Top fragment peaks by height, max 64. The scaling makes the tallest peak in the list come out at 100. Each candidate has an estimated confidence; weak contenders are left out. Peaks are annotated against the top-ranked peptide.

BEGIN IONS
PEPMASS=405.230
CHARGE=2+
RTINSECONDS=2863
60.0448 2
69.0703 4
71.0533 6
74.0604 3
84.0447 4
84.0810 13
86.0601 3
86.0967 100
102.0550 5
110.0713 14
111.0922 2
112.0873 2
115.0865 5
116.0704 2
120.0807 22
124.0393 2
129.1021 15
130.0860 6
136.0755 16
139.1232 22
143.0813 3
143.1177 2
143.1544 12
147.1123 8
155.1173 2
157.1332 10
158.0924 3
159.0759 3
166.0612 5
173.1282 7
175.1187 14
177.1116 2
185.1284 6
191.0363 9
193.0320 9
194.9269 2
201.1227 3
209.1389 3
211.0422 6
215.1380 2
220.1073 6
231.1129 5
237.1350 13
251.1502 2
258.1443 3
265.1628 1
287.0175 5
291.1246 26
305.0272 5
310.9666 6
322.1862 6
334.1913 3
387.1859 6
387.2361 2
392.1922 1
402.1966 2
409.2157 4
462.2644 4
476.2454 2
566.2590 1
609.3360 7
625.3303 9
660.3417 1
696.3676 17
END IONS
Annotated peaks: 60.0448: S immonium; 74.0604: T immonium; 86.0967: L/I immonium; 112.0873: R-NH3 immonium; 136.0755: Y immonium; 157.1332: a2; 158.0924: y1-NH3; 175.1187: y1; 185.1284: b2; 462.2644: y4; 625.3303: y5; 696.3676: y6
Best candidate: LAYTVSR (likely)
Observed mass: 808.445 Da

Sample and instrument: In terms of species, the sample is from Homo sapiens. Sample details: strain: SH-SY5Y; material: cell lysate tryptic digest (pooled, untreated cells); treatment: tyrosinase conversion; dose: tyrosinase:peptide 10:1. Proteins were proteolysed with trypsin. Analysis was carried out on Q Exactive.